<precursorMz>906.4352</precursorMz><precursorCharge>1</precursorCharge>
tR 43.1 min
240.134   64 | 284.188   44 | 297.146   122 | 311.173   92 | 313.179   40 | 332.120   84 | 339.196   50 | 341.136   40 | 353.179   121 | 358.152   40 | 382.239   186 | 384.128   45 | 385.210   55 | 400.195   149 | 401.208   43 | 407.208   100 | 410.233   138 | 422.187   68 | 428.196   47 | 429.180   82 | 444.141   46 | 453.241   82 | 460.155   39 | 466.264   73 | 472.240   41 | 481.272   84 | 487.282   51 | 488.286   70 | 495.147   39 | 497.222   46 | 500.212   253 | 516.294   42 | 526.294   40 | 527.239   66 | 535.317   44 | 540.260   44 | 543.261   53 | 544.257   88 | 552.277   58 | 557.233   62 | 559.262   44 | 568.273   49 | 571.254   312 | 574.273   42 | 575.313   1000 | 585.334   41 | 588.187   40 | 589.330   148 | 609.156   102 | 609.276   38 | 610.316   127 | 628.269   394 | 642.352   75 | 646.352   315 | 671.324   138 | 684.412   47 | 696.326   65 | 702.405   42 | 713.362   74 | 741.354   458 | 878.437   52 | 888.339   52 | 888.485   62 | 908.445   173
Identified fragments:
| m/z | ion |
|---|---|
| 240.134 | internal APA |
| 311.173 | internal APAA |
| 313.179 | internal AAGL |
| 332.120 | b3+ |
| 410.233 | internal PAAGL |
| 429.180 | b4+ |
| 500.212 | b5+ |
| 543.261 | a6+ |
| 571.254 | b6+ |
| 575.313 | y6+ |
| 628.269 | b7+ |
| 646.352 | y7+ |
| 713.362 | a8+ |
| 741.354 | b8+ |
Proposed sequence: MEAPAAGLF [0.99]
Modifications: none | Precursor mass error: -4.2 ppm | Backbone bonds with an ion: 7 of 8 | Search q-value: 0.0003 | From protein: Dolichyl-diphosphooligosaccharide--protein glycosyltransferase subunit 1 (RPN1, P04843) | Residues: 1-9 | Species: Homo sapiens | Residues the ladder does not order: M1-E2

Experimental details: This sample is of Homo sapiens origin. Experimental condition: material: pleural effusion cells; clinical group: epithelioid malignant pleural mesothelioma; extract: HLA class I peptides (W6/32 immunoprecipitation). Protease treatment was omitted before the peptides were measured. Instrument for these spectra: Bruker Daltonics timsTOF series.